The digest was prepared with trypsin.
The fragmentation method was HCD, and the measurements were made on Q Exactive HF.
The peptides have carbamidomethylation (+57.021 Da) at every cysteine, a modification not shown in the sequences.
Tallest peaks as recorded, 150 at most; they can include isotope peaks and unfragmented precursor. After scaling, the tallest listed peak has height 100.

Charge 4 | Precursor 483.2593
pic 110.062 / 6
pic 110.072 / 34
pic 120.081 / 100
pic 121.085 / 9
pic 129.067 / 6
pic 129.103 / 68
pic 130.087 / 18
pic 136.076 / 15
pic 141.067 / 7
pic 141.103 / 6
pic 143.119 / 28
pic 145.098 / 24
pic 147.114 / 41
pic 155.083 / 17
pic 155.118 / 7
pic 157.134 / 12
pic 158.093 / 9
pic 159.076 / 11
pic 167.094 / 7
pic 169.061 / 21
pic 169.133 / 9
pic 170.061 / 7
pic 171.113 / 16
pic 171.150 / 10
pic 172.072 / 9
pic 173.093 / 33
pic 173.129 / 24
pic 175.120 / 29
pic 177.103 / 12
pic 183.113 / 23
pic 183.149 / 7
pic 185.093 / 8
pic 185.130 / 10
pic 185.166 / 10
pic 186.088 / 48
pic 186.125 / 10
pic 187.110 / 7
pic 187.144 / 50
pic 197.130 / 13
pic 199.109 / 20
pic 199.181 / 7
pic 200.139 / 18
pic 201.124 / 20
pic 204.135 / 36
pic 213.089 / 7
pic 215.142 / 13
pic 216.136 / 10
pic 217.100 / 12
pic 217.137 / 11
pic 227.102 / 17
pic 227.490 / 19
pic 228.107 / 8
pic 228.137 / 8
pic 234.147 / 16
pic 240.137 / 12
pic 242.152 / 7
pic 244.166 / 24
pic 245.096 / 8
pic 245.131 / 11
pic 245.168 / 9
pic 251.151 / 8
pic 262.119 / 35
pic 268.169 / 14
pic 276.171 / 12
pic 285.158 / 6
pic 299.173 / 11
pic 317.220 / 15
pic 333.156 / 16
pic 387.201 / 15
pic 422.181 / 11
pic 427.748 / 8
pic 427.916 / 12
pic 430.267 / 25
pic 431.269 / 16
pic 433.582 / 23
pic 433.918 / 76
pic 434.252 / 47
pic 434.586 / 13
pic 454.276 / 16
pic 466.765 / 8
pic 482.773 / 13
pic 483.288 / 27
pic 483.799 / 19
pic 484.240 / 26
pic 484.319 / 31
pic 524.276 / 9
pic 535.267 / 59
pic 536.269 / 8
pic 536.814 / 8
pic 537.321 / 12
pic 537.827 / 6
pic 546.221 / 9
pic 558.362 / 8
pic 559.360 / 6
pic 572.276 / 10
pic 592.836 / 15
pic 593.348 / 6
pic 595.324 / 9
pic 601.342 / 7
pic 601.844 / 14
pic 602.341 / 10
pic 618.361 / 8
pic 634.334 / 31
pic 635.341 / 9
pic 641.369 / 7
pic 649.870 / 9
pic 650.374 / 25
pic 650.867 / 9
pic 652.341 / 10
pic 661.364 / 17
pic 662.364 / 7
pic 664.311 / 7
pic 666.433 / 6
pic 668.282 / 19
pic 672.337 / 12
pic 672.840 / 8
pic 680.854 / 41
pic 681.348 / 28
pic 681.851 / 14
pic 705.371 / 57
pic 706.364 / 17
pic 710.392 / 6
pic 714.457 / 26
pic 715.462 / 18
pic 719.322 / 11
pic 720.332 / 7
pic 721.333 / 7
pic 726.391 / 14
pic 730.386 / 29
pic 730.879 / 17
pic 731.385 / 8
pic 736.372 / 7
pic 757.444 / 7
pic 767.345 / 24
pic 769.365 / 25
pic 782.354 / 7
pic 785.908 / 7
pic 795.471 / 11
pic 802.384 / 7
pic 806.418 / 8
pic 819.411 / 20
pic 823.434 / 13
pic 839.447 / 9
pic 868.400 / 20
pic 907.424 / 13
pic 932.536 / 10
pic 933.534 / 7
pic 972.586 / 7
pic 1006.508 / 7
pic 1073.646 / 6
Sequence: ATIGQVGNEQHELVHIGK
Confidence in the match: 99%
Modifications: none | Molecular formula: C83H136N26O27 | Precursor error: +0.7 ppm | Matched intensity: 20% | Bonds covered: 12 of 17 | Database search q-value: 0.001 | Order not shown by the fragments: A1-T2, I3-Q5, E9-Q10, L13-V14
Fragment ions: 110.07 (imm H), 129.10 (y1-H2O), 130.09 (y1-NH3), 145.10 (a2), 147.11 (y1), 155.08 (b2-H2O), 173.09 (b2), 186.13 (y2-H2O), 187.11 (y2-NH3), 204.14 (y2), 268.17 (b3-H2O), 317.22 (y3), 454.28 (y4), 466.77 (y8++), 595.32 (y10++), 652.34 (y11++), 666.43 (y6), 672.34 (y12-NH3++), 672.84 (y12-NH3++ 13C), 680.85 (y12++), 730.39 (y13++), 785.91 (y14-NH3++), 795.47 (y7), 932.54 (y8), 933.53 (y8 13C)